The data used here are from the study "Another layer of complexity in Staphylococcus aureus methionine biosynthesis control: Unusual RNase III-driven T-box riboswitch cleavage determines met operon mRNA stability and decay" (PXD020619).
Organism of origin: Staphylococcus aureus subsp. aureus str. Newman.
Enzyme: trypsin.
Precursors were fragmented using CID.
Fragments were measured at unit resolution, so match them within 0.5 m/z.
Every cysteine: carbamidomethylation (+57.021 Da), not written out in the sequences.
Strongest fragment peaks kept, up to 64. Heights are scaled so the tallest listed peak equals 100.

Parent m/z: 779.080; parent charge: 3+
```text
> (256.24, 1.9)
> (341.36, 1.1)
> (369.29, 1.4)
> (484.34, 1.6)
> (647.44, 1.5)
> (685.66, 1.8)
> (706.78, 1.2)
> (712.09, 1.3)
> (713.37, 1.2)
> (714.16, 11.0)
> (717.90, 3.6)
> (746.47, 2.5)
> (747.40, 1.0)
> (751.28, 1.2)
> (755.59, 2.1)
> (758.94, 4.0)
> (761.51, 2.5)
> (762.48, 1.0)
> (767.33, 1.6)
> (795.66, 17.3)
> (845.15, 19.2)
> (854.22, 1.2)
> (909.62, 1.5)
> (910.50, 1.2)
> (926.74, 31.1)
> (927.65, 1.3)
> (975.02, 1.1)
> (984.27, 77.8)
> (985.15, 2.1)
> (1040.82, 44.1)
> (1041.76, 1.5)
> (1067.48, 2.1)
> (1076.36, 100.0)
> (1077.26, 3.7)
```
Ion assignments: 714.16 (y12++); 795.66 (y13++ +Y); 845.15 (y14++ +V); 926.74 (y15++ +Y); 984.27 (y16++ +D); 1040.82 (y17++ +L); 1076.36 (y18++ +A); 717.90 (y18+++); 755.59 (y19+++ +L); 256.24 (b3 +ALA); 484.34 (b5 +LD); 647.44 (b6 +Y); 746.47 (b7 +V); 747.40 (b7 iso1)
Hits:
* ALALDYVYGYTIINDITDR[Label:13C(6)15N(4)]K[Label:13C(6)15N(2)] (0.90)
Formula: C94[13C]12H165N19[15N]6O33; Share of listed intensity explained: 90%; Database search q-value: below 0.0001; Protein match: Uncharacterized protein SAV0968 (SAV0968, Q99VC2); Residues: 163-182; Taxon: Staphylococcus aureus; Observed mass: 2334.218 Da; Order taken from the database: G9-K20